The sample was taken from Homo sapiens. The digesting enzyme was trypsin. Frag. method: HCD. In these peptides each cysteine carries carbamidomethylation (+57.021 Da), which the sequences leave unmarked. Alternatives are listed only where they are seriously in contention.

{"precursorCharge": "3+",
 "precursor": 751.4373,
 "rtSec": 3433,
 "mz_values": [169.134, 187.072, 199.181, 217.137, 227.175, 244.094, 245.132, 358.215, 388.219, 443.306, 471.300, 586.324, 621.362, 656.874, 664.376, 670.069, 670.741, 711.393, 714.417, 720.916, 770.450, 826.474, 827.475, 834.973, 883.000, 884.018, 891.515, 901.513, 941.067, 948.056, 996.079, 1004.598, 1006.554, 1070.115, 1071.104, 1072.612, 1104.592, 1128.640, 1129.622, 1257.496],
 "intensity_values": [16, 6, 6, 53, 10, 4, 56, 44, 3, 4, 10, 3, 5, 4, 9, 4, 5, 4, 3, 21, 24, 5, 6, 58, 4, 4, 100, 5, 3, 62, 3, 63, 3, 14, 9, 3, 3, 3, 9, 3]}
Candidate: LMLLLEVISGERLAKPERGK (90%)
Modified residues: none
Monoisotopic mass: 2251.3086 Da
Explained intensity: 85%
Source protein: Alpha-actinin-1 (ACTN1, P12814)
Position in protein: 65-84
Protein's organism: Homo sapiens
Order taken from the database: S9-K15, P16-K20
Fragment matches: 586.324 -> y5, 664.376 -> y12^2, 720.916 -> y13^2, 770.450 -> y14^2, 834.973 -> y15^2, 891.515 -> y16^2, 948.056 -> y17^2, 1004.598 -> y18^2, 670.069 -> y18^3, 1070.115 -> y19^2, 245.132 -> b2, 358.215 -> b3, 471.300 -> b4, 883.000 -> y16-17^2, 996.079 -> y18-17^2, 217.137 -> a2, 443.306 -> a4, 187.072 -> int. GE, 199.181 -> int. LL-28, 227.175 -> int. LL